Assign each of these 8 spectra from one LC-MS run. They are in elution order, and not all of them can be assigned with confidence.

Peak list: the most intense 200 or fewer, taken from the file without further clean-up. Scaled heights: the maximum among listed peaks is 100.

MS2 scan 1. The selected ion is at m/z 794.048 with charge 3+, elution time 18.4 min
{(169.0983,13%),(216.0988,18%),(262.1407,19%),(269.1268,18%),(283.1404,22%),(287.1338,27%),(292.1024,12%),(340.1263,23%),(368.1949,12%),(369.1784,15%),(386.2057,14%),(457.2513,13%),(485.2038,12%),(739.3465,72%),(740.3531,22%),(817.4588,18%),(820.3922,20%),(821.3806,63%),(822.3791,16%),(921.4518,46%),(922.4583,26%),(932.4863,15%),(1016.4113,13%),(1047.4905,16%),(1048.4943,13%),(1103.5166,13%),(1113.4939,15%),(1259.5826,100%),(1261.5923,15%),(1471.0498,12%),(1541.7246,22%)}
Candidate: QSAVLHSDPANPDDDGRTQLDK via the M+1 peak
Reliability: 90%
Other possibilities: none in contention
Annotated peaks: 169.0983 PA internal, 216.0988 b2, 262.1407 y2, 269.1268 b3-H2O, 283.1404 PAN internal, 287.1338 b3, 340.1263 HSD internal, 368.1949 b4-H2O, 369.1784 b4-NH3, 386.2057 b4, 817.4588 y7, 820.3922 b8-H2O, 821.3806 b8-NH3, 822.3791 b8-NH3 isotope, 932.4863 y8, 1047.4905 y9, 1048.4943 y9 isotope, 1103.5166 b11-NH3, 1259.5826 y11, 1541.7246 y14

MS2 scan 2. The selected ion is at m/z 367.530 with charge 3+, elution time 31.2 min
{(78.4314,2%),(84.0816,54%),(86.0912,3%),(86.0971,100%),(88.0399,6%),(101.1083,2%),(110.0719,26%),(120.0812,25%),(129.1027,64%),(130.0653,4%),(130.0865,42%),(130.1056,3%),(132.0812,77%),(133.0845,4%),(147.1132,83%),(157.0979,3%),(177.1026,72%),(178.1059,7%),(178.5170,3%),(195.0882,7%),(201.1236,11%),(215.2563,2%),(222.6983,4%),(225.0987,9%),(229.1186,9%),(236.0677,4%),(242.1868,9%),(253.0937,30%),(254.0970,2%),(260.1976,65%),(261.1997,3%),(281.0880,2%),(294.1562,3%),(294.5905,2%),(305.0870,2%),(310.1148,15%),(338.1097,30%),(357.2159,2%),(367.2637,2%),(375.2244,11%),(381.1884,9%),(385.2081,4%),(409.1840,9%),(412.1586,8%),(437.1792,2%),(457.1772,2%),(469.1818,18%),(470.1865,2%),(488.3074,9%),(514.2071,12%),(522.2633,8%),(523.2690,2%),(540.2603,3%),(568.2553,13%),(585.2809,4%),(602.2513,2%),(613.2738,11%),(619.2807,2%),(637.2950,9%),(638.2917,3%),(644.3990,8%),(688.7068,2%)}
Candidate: [Carbamidomethyl]-FDHGVLDIK
Reliability: 30%
Other possibilities: FDH[Carbamidomethyl]GVLDIK - 30%; FD[Carbamidomethyl]HGVLDIK - 15%
Annotated peaks, taking the likeliest candidate: 84.0816 imm(K-NH3), 86.0971 imm(L/I), 88.0399 imm(D), 101.1083 imm(K), 110.0719 imm(H), 120.0812 imm(F), 129.1027 y1-H2O, 130.0865 y1-NH3, 130.1056 y1-H2O isotope, 147.1132 y1, 157.0979 GV internal, 177.1026 a1, 178.1059 a1 isotope, 195.0882 HG internal, 201.1236 LD-CO internal, 225.0987 DH-CO internal, 229.1186 LD internal, 242.1868 y2-H2O, 253.0937 DH internal, 254.0970 DH internal isotope, 260.1976 y2, 261.1997 y2 isotope, 294.1562 HGV internal, 310.1148 DHG internal, 357.2159 y3-H2O, 375.2244 y3, 385.2081 GVLD internal, 409.1840 DHGV internal, 488.3074 y4, 514.2071 b4, 585.2809 a5, 613.2738 b5, 644.3990 y6

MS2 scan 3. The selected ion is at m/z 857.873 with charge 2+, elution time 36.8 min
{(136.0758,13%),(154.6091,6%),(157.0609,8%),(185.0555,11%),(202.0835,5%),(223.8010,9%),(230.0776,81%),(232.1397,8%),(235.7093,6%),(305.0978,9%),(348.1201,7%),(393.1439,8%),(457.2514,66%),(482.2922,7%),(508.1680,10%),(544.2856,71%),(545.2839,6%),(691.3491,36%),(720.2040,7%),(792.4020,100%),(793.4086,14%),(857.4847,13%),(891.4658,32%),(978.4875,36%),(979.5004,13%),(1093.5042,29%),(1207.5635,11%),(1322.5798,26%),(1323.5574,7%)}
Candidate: N[Deamidated]NYDNDSVTFSPQGR
Reliability: 65%
Other possibilities: NN[Deamidated]YDNDSVTFSPQGR - 35%
Annotated peaks, taking the likeliest candidate: 136.0758 imm(Y), 202.0835 a2, 230.0776 b2, 232.1397 y2, 393.1439 b3, 457.2514 y4, 508.1680 b4, 544.2856 y5, 545.2839 y5 isotope, 691.3491 y6, 720.2040 b6-NH3, 792.4020 y7, 793.4086 y7 isotope, 891.4658 y8, 978.4875 y9, 1093.5042 y10, 1207.5635 y11, 1322.5798 y12

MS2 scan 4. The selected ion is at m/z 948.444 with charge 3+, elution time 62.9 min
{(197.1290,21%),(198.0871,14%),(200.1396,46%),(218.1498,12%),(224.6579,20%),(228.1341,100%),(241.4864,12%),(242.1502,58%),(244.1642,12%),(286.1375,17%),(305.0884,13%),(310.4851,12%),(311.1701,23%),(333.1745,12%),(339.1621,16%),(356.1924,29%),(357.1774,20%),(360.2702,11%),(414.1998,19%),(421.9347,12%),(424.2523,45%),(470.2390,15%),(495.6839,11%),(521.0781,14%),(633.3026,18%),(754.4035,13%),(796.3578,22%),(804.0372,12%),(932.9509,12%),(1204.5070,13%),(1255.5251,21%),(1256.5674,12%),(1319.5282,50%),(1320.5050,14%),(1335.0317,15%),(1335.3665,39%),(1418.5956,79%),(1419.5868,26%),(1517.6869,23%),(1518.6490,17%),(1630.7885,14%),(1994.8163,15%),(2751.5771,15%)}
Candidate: GALNIDAVAQ[Deamidated]DGSIVVDNM[Oxidation]FYYHDAK
Reliability: 35%
Other possibilities: GALNIDAVAQDGSIVVDNM[Oxidation]FYYHDAK via the M+1 peak - 30%; GALN[Deamidated]IDAVAQDGSIVVDNM[Oxidation]FYYHDAK - 20%
Annotated peaks, taking the likeliest candidate: 200.1396 y2-H2O, 218.1498 y2, 228.1341 LN internal, 242.1502 b3, 286.1375 DAV internal, 333.1745 y3, 339.1621 b4-NH3, 356.1924 b4, 357.1774 DAVA internal, 414.1998 NIDA internal, 470.2390 y4, 633.3026 y5, 754.4035 b8, 796.3578 y6, 1204.5070 y9, 1319.5282 y10, 1418.5956 y11, 1419.5868 y11 isotope, 1517.6869 y12, 1630.7885 y13

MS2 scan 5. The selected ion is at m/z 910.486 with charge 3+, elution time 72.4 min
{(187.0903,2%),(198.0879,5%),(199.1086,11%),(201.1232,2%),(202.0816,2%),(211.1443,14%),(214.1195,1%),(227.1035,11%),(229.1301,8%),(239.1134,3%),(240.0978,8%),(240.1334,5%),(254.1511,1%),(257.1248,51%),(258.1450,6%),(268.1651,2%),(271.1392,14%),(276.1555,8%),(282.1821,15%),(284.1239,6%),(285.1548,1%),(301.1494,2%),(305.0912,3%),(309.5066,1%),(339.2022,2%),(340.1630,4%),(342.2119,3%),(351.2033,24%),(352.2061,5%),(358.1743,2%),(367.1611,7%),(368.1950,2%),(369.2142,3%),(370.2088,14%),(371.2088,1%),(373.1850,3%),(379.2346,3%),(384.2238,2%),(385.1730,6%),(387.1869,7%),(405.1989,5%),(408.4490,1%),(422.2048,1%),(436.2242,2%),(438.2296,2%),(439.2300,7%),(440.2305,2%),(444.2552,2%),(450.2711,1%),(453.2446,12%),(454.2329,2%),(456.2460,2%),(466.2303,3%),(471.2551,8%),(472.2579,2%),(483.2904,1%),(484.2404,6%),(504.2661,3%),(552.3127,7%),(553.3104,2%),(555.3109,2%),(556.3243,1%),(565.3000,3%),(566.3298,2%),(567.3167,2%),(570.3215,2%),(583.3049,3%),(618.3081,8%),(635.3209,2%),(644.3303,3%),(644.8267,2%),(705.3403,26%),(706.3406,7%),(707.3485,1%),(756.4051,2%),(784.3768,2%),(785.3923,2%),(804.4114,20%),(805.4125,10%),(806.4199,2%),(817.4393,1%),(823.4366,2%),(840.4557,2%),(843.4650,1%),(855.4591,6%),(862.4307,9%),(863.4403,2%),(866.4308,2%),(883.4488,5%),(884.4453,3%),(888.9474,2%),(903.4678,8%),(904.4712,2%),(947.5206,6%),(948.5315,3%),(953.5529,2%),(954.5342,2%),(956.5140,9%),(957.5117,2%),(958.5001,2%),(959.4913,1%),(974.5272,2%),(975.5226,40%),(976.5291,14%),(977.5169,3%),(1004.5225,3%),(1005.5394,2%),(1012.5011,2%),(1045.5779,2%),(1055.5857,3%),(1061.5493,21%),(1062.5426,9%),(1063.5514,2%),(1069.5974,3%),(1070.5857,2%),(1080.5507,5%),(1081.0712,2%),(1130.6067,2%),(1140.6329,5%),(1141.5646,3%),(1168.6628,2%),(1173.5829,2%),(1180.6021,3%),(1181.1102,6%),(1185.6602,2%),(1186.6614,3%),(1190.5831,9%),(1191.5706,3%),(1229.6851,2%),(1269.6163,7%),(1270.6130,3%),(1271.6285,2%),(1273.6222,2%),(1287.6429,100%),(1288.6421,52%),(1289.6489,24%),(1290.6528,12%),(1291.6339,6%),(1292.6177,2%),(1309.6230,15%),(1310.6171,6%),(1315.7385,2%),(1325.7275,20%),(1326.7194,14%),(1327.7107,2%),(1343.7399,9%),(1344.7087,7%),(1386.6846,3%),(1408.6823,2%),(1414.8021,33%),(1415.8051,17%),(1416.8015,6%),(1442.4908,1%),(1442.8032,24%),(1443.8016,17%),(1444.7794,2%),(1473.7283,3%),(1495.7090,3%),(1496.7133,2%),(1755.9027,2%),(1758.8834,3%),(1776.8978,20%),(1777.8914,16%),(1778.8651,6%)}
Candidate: none found

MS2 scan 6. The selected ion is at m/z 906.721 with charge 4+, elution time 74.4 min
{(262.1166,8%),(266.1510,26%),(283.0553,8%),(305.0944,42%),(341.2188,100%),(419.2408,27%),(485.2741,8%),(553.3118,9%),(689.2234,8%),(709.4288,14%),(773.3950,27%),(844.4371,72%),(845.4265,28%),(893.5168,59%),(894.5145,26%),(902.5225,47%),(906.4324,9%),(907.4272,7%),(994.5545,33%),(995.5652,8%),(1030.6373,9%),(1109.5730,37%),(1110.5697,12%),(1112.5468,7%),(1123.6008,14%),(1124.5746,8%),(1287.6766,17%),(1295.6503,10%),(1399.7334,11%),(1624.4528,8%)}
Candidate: HAPLPAADAPPAWSSAQAAVSNILYETPSPSLAPPK via the M+1 peak
Reliability: 75%
Other possibilities: HAPLPAADAPPAWSSAQAAVSN[Deamidated]ILYETPSPSLAPPK - 10%
Annotated peaks, taking the likeliest candidate: 266.1510 APP internal, 341.2188 y3, 419.2408 b4, 709.4288 y7, 773.3950 b8, 844.4371 b9, 893.5168 y9, 894.5145 y9 isotope, 994.5545 y10, 995.5652 y10 isotope, 1109.5730 b12, 1110.5697 b12 isotope, 1112.5468 b23++, 1123.6008 y11, 1295.6503 b13, 1399.7334 y13

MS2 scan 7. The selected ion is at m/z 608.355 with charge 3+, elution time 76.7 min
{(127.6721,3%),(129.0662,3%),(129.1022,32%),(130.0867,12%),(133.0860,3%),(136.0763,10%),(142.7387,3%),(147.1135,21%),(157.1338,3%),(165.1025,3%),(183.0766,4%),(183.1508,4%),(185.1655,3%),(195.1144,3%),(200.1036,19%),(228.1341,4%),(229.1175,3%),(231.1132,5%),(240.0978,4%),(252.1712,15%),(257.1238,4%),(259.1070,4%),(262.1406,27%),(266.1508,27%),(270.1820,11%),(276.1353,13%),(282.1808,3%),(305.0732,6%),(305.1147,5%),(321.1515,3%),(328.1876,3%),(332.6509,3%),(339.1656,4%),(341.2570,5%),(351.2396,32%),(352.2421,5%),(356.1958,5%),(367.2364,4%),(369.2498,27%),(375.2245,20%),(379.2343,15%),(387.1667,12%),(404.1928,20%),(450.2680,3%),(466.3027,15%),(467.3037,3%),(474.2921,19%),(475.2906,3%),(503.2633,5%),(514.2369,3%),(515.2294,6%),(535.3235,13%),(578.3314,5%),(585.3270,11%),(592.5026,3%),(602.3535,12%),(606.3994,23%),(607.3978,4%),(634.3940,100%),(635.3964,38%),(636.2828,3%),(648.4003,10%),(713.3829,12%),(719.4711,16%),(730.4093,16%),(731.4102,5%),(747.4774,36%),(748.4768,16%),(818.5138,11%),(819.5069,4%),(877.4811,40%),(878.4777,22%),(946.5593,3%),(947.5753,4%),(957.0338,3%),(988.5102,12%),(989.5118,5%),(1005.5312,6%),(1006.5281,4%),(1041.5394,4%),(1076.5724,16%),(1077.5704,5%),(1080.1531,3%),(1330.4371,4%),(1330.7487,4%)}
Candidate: [Formyl]-LKVPPAIAQFQQVLDK
Reliability: 90%
Other possibilities: none in contention
Annotated peaks: 129.1022 y1-H2O, 130.0867 y1-NH3, 147.1135 y1, 195.1144 PP internal, 200.1036 AQ internal, 228.1341 QV internal, 229.1175 LD internal, 252.1712 b2-H2O, 257.1238 QQ internal, 262.1406 y2, 266.1508 PPA internal, 270.1820 b2, 276.1353 QF internal, 282.1808 b5++, 328.1876 VLD internal, 341.2570 a3, 351.2396 b3-H2O, 352.2421 b3-H2O isotope, 356.1958 QQV internal, 369.2498 b3, 375.2245 y3, 379.2343 PPAI internal, 404.1928 QFQ internal, 450.2680 PPAIA internal, 466.3027 b4, 467.3037 b4 isotope, 474.2921 y4, 503.2633 FQQV internal, 578.3314 PPAIAQ internal, 585.3270 y5-NH3, 602.3535 y5, 606.3994 a6, 607.3978 a6 isotope, 634.3940 b6, 635.3964 b6 isotope, 713.3829 y6-NH3, 730.4093 y6, 731.4102 y6 isotope, 747.4774 b7, 748.4768 b7 isotope, 818.5138 b8, 877.4811 y7, 878.4777 y7 isotope, 946.5593 b9, 988.5102 y8-NH3, 989.5118 y8-NH3 isotope, 1005.5312 y8, 1006.5281 y8 isotope, 1076.5724 y9, 1077.5704 y9 isotope

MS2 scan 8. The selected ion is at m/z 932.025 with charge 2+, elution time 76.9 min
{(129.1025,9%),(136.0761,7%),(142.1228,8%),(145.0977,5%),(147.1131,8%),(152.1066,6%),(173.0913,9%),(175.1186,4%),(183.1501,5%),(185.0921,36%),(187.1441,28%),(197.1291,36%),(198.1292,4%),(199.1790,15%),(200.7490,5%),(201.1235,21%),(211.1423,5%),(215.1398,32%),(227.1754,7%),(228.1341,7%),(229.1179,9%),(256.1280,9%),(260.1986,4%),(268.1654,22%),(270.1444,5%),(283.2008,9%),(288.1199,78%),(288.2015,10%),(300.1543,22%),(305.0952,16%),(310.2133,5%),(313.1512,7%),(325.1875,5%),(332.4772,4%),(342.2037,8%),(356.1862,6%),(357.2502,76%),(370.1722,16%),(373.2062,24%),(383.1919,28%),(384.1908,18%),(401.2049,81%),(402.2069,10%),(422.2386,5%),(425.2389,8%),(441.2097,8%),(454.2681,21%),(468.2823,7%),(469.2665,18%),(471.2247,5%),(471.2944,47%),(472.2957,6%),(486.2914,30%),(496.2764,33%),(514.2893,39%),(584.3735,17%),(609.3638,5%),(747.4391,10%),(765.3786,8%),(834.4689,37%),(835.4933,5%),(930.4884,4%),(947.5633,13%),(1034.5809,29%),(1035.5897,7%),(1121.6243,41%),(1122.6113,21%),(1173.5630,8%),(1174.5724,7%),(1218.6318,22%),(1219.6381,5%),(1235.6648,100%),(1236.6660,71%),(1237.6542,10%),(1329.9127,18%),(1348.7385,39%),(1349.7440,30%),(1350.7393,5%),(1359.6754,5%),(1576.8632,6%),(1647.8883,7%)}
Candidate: LTADLINSSLSYLNPLK via the M+1 peak
Reliability: 99%
Other possibilities: none in contention
Annotated peaks: 129.1025 y1-H2O, 136.0761 imm(Y), 145.0977 TA-CO internal, 147.1131 y1, 173.0913 TA internal, 183.1501 PL-CO internal, 187.1441 a2, 197.1291 b2-H2O, 199.1790 LI-CO internal, 201.1235 SL internal, 211.1423 PL internal, 215.1398 b2, 227.1754 LI internal, 228.1341 IN internal, 229.1179 DL internal, 260.1986 y2, 268.1654 b3-H2O, 288.1199 TAD internal, 300.1543 ADL internal, 325.1875 LNP internal, 342.2037 DLI internal, 357.2502 y3, 373.2062 a4, 383.1919 b4-H2O, 401.2049 b4, 402.2069 b4 isotope, 454.2681 y4-NH3, 471.2944 y4, 472.2957 y4 isotope, 486.2914 a5, 496.2764 b5-H2O, 514.2893 b5, 584.3735 y5, 609.3638 b6-H2O, 747.4391 y6, 834.4689 y7, 947.5633 y8, 1034.5809 y9, 1035.5897 y9 isotope, 1121.6243 y10, 1218.6318 y11-NH3, 1219.6381 y11-NH3 isotope, 1235.6648 y11, 1236.6660 y11 isotope, 1348.7385 y12, 1349.7440 y12 isotope, 1350.7393 y12 2nd isotope, 1576.8632 y14, 1647.8883 y15

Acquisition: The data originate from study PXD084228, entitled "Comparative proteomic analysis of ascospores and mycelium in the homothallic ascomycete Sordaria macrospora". The origin of the sample is Sordaria macrospora. The study compares the proteomes of wild-type Sordaria macrospora sexual spores (ascospores) and vegetative mycelium to understand spore stress resistance. Three biological replicates per stage were analysed by label-free quantitative LC-MS after gel fractionation of each sample. Experimental condition: genotype: wild type; medium: SWG medium. Protein cleavage by trypsin. Instrument: Q Exactive HF, HCD.